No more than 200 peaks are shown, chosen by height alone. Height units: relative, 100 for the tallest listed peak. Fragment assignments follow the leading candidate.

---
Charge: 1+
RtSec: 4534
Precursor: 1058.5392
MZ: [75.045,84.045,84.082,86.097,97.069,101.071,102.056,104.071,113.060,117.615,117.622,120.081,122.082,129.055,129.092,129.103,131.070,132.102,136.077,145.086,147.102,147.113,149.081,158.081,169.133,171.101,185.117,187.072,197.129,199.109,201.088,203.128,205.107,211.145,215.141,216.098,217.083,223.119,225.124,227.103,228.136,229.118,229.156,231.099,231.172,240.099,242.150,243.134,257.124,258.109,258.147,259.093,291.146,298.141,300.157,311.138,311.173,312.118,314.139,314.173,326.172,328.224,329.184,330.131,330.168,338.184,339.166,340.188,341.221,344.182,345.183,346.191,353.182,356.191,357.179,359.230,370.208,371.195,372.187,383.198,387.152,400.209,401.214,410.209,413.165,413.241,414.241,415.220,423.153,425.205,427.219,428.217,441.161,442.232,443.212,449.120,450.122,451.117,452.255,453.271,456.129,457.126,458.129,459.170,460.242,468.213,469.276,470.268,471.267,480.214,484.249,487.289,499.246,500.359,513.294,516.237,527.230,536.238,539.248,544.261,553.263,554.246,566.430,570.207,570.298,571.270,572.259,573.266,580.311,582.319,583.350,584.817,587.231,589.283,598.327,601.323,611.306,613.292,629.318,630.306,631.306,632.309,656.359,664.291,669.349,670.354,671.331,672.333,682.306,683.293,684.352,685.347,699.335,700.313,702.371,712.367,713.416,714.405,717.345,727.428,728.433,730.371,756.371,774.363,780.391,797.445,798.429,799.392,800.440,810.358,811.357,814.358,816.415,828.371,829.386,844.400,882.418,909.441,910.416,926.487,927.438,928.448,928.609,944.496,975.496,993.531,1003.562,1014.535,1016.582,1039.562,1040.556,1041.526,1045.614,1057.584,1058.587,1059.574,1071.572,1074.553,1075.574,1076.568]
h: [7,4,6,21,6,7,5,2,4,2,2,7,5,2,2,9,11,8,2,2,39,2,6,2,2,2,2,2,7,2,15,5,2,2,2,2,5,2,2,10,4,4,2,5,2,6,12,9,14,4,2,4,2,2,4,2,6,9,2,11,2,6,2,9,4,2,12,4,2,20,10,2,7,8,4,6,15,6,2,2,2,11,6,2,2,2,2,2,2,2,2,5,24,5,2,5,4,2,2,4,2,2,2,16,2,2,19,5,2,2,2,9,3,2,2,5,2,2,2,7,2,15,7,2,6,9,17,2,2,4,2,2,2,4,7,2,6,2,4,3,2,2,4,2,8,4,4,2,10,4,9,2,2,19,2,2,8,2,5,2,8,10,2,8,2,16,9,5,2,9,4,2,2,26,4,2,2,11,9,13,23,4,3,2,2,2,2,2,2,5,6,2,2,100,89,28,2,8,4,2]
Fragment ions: 132.102 = y1 +L | 231.172 = y2 +V | 359.230 = y3 +Q | 487.289 = y4 +Q | 800.440 = y7 +AEL | 259.093 = b2 +EE | 330.131 = b3 +A | 459.170 = b4 +E | 572.259 = b5 +L | 700.313 = b6 +Q | 828.371 = b7 +Q | 927.438 = b8 +V | 341.221 = y3-H2O | 469.276 = y4-H2O | 470.268 = y4-NH3 | 583.350 = y5-NH3 | 441.161 = b4-H2O | 554.246 = b5-H2O | 682.306 = b6-H2O | 683.293 = b6-NH3 | 810.358 = b7-H2O | 909.441 = b8-H2O | 910.416 = b8-NH3 | 102.056 = a1 | 231.099 = a2 | 544.261 = a5 | 1041.526 = precursor-NH3 | 353.182 = internal ELQ-H2O | 356.191 = internal QQV | 370.208 = internal LQQ | 371.195 = internal ELQ | 442.232 = internal AELQ | 84.045 = imm. E-H2O | 86.097 = imm. L/I | 101.071 = imm. Q | 471.267 = y4-NH3 isotope | 573.266 = b5 isotope | 811.357 = b7-H2O isotope | 928.448 = b8 isotope
Interpretation: EEAELQQVL, near certain
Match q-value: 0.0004; Protein match: Ankyrin repeat domain-containing protein 13A (ANKRD13A, Q8IZ07); Position in protein: 575-583; Protein's organism: Homo sapiens; Order not fixed by the main ion series: none
Apparently also in the isolation window: AEIEDIRVL (1+), giving 201.088 = b2 | 314.173 = b3 | 443.212 = b4 | 500.359 = y4 | 671.331 = b6

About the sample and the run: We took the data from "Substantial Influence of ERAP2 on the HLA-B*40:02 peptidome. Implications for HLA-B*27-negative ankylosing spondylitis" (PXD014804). Sample organism: Homo sapiens. There was no protease digestion in this experiment. The instrument in this experiment was Q Exactive; ions were fragmented by HCD.